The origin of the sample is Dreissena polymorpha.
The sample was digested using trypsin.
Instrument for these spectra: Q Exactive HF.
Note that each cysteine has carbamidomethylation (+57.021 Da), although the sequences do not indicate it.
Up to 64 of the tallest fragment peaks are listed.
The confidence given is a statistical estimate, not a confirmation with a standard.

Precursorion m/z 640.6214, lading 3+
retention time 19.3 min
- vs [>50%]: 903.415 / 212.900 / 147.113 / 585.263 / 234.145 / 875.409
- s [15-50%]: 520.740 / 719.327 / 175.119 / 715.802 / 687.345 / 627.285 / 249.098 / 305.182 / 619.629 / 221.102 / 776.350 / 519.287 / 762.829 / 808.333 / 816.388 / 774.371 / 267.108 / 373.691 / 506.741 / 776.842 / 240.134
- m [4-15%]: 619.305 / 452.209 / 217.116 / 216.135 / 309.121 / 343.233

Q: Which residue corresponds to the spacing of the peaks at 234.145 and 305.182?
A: Measured gap 71.037 versus residue mass 71.037: a match to alanine (A).

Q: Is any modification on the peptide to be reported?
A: Yes, it bears oxidation on M10.

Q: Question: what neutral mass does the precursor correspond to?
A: The value is 1918.842 Da, the product of (m/z − 1.00728) and 3.

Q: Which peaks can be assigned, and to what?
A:
m/z 147.113: y1+
m/z 216.135: y2-H2O+
m/z 217.116: y2-NH3+
m/z 234.145: y2+
m/z 249.098: int EH-H2O
m/z 267.108: int EH
m/z 305.182: y3+
m/z 452.209: b7++
m/z 520.740: b8++
m/z 585.263: b9++
m/z 687.345: y7-CH4SO+
m/z 715.802: b11++
m/z 774.371: b6+
m/z 808.333: b13++
m/z 816.388: y8-CH4SO+
m/z 903.415: b7+

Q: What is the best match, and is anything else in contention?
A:
1. HRFEGFEHEM[+15.9949]NANASK (99%)

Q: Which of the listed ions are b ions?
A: b6, b7, b8, b9, b11 and b13.

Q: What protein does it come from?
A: Uncharacterized protein (DPMN_099617, A0A9D4LF77), residues 15 to 30.

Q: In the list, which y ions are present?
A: y1, y2 and y3.